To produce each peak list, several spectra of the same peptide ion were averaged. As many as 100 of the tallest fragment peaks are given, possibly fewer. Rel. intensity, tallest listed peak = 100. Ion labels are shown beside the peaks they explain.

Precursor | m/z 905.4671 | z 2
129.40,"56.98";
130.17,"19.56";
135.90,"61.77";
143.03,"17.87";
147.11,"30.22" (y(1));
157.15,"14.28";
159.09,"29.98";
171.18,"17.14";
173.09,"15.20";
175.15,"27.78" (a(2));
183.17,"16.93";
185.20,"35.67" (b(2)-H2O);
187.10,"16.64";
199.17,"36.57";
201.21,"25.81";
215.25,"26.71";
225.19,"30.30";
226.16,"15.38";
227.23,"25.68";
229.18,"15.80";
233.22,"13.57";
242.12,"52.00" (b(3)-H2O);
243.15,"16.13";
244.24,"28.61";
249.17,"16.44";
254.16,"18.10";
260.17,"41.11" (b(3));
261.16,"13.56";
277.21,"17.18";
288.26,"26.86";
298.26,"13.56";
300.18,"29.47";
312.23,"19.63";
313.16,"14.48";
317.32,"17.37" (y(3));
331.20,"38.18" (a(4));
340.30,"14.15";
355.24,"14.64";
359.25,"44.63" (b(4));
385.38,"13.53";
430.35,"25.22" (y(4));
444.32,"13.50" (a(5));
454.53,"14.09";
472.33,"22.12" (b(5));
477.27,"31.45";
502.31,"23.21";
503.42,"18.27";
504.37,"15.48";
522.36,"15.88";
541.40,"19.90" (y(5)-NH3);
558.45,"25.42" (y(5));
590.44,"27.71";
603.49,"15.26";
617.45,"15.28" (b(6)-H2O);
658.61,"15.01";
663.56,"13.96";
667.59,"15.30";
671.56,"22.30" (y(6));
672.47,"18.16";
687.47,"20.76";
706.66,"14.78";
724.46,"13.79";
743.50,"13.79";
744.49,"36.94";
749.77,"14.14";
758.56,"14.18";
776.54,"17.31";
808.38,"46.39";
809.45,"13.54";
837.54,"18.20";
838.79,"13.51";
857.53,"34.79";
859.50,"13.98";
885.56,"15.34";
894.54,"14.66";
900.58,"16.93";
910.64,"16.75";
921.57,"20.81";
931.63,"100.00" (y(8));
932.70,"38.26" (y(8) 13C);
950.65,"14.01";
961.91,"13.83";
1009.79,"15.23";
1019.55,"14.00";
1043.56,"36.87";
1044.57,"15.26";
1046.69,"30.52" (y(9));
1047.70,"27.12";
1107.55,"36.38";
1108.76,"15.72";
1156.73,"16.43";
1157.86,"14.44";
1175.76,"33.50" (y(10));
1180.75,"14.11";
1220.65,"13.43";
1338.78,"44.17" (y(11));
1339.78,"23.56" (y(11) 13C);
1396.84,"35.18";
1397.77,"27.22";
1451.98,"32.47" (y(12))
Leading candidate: DSGVLYEDPYIQIGLK (almost certain)
Modified residues: none
Elemental formula: C83H128N18O27
Intensity explained: 31%

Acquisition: The sample was taken from Zea mays. Fragment ions were generated by HCD. Fragments were measured at unit resolution, so match them within 0.5 m/z.